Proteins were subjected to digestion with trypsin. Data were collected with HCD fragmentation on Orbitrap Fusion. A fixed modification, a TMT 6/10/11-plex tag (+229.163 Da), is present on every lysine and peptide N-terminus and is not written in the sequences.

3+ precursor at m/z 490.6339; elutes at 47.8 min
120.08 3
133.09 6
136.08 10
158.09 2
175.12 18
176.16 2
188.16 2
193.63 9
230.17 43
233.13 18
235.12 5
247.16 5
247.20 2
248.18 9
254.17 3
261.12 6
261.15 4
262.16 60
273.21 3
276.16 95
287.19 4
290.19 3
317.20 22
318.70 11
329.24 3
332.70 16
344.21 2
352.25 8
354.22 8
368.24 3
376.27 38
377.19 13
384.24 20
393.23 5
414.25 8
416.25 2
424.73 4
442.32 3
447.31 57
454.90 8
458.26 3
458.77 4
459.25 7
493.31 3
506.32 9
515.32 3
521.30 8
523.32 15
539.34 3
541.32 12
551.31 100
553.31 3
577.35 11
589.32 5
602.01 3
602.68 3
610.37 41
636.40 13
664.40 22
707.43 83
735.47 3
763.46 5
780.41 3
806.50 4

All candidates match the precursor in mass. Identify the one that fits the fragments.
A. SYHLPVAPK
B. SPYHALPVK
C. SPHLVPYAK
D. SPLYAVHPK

C, i.e. SPHLVPYAK. Matched ions (b and y): 3 for A, 4 for B, 14 for C and 4 for D.

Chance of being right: 99%
Ion assignments: [(136.08, "Y immonium"), (230.17, "whole tag"), (233.13, "int(PY-CO)"), (235.12, "int(PH)"), (261.12, "int(PY)"), (276.16, "b3 2+"), (317.20, "b1"), (332.70, "b4 2+"), (354.22, "y4 2+"), (376.27, "y1"), (414.25, "b2"), (447.31, "y2"), (523.32, "a3"), (551.31, "b3"), (577.35, "y8 2+"), (610.37, "y3"), (636.40, "a4"), (664.40, "b4"), (707.43, "y4"), (735.47, "a5"), (763.46, "b5"), (806.50, "y5")]